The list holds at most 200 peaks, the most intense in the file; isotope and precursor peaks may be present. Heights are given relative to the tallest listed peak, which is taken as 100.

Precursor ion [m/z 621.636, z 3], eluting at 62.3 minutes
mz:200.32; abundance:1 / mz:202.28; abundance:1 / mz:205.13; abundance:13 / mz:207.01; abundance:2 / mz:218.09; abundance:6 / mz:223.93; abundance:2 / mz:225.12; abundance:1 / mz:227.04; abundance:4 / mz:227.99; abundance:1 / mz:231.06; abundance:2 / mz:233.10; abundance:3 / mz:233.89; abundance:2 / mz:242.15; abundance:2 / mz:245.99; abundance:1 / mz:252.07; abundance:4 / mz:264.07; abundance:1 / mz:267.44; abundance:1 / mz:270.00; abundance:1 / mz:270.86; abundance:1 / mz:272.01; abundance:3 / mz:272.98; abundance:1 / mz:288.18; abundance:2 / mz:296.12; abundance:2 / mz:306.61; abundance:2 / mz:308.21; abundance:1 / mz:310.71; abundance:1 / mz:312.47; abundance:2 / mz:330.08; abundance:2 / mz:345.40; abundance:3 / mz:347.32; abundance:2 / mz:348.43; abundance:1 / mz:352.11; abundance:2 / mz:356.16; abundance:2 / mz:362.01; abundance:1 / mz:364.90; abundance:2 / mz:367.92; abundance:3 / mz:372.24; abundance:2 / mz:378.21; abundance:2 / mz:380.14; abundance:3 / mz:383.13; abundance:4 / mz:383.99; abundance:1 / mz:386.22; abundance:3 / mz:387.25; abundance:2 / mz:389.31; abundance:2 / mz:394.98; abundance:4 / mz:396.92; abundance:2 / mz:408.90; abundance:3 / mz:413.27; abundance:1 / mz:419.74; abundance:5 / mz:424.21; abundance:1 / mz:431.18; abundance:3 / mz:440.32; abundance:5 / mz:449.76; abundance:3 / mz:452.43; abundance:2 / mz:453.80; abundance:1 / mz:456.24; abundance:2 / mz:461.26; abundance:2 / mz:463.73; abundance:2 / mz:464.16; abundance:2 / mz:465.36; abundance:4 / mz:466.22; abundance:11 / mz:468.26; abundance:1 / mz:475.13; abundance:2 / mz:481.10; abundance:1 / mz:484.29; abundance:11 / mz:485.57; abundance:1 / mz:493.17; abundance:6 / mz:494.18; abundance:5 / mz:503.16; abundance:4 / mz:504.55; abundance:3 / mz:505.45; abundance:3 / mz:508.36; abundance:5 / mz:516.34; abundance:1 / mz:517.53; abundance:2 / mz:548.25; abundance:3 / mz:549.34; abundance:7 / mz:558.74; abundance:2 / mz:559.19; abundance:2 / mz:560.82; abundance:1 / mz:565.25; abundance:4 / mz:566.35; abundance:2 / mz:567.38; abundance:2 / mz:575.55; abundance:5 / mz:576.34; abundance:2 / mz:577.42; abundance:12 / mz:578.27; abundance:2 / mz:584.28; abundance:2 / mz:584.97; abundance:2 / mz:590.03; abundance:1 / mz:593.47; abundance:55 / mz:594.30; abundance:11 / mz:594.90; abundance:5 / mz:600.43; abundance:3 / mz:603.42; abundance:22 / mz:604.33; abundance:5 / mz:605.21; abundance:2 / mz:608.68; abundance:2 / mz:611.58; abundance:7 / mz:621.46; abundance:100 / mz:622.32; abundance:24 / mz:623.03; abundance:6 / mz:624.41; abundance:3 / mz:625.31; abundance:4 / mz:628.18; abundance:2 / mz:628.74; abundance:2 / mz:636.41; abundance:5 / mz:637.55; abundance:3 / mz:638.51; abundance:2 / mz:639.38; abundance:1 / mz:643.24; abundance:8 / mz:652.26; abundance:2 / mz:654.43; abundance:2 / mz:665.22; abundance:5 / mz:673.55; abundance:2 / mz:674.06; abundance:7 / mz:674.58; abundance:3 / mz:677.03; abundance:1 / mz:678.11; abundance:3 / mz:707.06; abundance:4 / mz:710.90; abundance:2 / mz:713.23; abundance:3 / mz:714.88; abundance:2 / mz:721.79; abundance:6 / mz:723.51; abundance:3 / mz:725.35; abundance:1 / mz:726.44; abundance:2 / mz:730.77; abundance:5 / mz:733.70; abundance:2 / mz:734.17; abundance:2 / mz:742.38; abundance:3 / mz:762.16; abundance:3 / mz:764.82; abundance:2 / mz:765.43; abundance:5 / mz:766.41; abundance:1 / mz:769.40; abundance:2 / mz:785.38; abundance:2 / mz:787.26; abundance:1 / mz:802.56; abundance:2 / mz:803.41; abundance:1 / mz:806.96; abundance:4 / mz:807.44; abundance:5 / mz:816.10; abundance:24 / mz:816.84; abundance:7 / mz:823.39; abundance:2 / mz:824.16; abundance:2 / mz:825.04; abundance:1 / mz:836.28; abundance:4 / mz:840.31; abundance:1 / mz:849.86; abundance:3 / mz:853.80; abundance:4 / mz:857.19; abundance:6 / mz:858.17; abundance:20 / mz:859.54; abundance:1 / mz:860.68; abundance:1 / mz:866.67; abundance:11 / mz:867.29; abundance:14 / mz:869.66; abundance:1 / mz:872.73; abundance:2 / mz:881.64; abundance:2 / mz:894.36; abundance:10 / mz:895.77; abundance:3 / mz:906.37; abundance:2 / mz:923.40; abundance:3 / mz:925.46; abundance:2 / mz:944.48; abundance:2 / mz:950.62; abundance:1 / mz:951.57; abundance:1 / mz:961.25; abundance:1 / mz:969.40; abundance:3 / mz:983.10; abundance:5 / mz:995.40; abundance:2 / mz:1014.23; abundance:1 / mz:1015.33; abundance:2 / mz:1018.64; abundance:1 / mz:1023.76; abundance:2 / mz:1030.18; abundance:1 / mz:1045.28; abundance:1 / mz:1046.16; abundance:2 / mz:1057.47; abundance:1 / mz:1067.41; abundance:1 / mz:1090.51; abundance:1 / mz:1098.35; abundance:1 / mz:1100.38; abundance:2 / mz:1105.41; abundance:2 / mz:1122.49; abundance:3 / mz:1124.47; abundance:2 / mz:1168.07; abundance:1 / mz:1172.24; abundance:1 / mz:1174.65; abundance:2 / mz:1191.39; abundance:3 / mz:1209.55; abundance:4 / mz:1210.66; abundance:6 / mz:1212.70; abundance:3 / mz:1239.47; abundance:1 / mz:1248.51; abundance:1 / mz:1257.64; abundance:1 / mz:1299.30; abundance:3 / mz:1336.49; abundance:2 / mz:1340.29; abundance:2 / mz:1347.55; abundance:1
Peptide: MTGINHSDLEEALSFAK
Certainty: 0.99
Theoretical neutral mass: 1861.8880 Da
Share of listed intensity explained: 14%
Cleavages seen: 11 of 16
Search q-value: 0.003
Stretches of unproven order: G3-I4, D8-L9, L13-F15, A16-K17
Labelled peaks: a2 = 205.13 | y2 = 218.09 | b2 = 233.10 | b8-H2O++ = 419.74 | y5 = 565.25 | y5 13C = 566.35 | y6 = 636.41 | y6 13C = 637.55 | y12++ = 674.06 | y13++ = 730.77 | y7 = 765.43 | y7 13C = 766.41 | y15++ = 816.10 | y16++ = 866.67 | y8 = 894.36 | b9 = 969.40 | y10 = 1122.49 | y11 = 1209.55

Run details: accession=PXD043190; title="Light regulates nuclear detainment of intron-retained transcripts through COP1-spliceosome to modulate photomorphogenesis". Sample from Arabidopsis thaliana. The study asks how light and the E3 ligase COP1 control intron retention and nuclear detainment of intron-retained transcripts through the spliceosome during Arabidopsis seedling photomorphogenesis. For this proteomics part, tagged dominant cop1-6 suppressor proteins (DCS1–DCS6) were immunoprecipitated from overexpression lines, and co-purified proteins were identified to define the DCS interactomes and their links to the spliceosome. Sample conditions: genotype: DCS6 overexpression (YFP tag); treatment: immunoprecipitation bait DCS6 (YFP tag). Digestion: trypsin. Fragment spectra were generated by HCD and measured on Orbitrap Fusion. MS2 resolution: low (0.5 m/z tolerance).